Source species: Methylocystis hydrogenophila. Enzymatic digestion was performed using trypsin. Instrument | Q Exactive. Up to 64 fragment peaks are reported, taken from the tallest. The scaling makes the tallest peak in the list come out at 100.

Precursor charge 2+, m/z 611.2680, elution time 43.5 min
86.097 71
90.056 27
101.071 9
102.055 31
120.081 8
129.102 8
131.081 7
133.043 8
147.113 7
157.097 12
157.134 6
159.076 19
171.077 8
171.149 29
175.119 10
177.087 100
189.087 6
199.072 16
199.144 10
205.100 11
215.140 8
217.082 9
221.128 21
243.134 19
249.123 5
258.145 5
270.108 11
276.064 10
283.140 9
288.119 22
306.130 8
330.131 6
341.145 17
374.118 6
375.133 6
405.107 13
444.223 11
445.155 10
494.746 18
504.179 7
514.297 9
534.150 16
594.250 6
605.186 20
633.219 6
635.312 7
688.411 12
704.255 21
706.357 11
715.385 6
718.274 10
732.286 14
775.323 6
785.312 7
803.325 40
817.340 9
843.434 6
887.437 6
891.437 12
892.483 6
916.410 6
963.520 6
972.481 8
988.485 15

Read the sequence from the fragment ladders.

At charge 2+, a precursor m/z of 611.2680 gives a neutral mass of 1220.521 Da.

In the y series, reading runs from the C-terminus and begins at water plus a proton (19.018):
y1 90.056: +71.038 = A
y2 177.087: +87.031 = S
y3 306.130: +129.043 = E
The whole peptide (MH+) lies 915.40 above the last y ion, matching an unread stretch

b series | from N-terminus | start H+ (1.007):
b2 199.144: +198.137 = possibly V + V
b 732.286: +533.142 = an unread stretch
b 803.325: +71.039 = A
b 916.410: +113.085 = L/I
End of the b ladder to MH+ - H2O: 287.11 = possibly T + W

That gives <198.137><533.142>ALESA; these steps do not settle the rest. Read L as L or I.

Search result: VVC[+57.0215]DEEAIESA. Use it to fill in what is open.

VV weighs 198.137, for the gap of 198.137.
C[+57.0215]DEE weighs 533.143, for the gap of 533.142.
Whole peptide: calculated 1220.523 Da, measured 1220.521.

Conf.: 99%
Fragment matches:
  90.056 y1 +A
  177.087 y2 +S
  306.130 y3 +E
  199.144 b2 +VV
  732.286 b6
  803.325 b7 +A
  916.410 b8 +I
  159.076 y2-H2O
  288.119 y3-H2O
  785.312 b7-H2O
  171.149 a2
  330.131 internal EEA
  374.118 internal DEE
  375.133 internal VC[+57.0215]D
  405.107 internal C[+57.0215]DE
  445.155 internal DEEA
  504.179 internal VC[+57.0215]DE
  534.150 internal C[+57.0215]DEE
  86.097 imm(L/I)
  102.055 imm(E)
  133.043 imm(C(cam))
Looks chimeric with: TMPGQASPFER (2+, m/z 610.79): y1 175.119, y5 635.312, y6 706.357, y8 891.437, y9 988.485